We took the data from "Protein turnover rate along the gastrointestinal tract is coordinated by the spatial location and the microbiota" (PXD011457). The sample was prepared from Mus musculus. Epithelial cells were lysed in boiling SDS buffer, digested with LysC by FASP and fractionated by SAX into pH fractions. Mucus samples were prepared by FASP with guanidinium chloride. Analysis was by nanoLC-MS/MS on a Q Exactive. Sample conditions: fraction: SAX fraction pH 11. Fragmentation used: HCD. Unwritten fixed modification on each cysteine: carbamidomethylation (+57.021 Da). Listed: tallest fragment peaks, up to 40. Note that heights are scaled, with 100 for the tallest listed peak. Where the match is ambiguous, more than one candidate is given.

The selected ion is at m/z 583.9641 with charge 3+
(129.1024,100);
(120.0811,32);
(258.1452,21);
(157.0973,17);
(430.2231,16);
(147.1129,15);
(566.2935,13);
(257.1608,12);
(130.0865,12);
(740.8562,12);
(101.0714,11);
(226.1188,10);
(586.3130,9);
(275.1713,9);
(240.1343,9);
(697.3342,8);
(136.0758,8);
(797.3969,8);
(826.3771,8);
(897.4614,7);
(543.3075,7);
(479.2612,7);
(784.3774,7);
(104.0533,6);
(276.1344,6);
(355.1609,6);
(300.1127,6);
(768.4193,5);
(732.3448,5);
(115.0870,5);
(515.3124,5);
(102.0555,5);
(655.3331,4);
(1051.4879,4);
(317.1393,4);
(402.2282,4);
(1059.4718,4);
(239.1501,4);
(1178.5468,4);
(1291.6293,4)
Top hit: GVICRLPQEMSGFQK [0.99]
Modifications: only the fixed ones
Chemical formula: C75H124N22O22S2
Precursor mass error: +0.2 ppm
Matched intensity: 84%
Bond coverage: 10 of 14
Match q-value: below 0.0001
Measured neutral mass: 1748.870 Da
Residues the ladder does not order: G1-V2, C4-R5, P7-Q8, G12-F13
Ions assigned:
(129.1024,100) a2;
(120.0811,32) imm(F);
(258.1452,21) y2-NH3;
(157.0973,17) b2;
(430.2231,16) ICR internal;
(147.1129,15) y1;
(566.2935,13) y5;
(257.1608,12) y2-H2O;
(130.0865,12) y1-NH3;
(740.8562,12) y12^2;
(101.0714,11) imm(Q);
(226.1188,10) PQ internal;
(586.3130,9) b5;
(275.1713,9) y2;
(240.1343,9) y4^2;
(697.3342,8) y6;
(136.0758,8) ?;
(797.3969,8) y13^2;
(826.3771,8) y7;
(897.4614,7) ?;
(543.3075,7) ICRL internal;
(479.2612,7) y4;
(784.3774,7) ?;
(104.0533,6) imm(M);
(276.1344,6) FQ internal;
(355.1609,6) PQE internal;
(300.1127,6) ?;
(768.4193,5) ?;
(732.3448,5) y12-NH3^2;
(115.0870,5) ?;
(515.3124,5) ?;
(102.0555,5) imm(E);
(655.3331,4) ?;
(1051.4879,4) y9;
(317.1393,4) CR internal;
(402.2282,4) ?;
(1059.4718,4) ?;
(239.1501,4) ?;
(1178.5468,4) ?;
(1291.6293,4) ?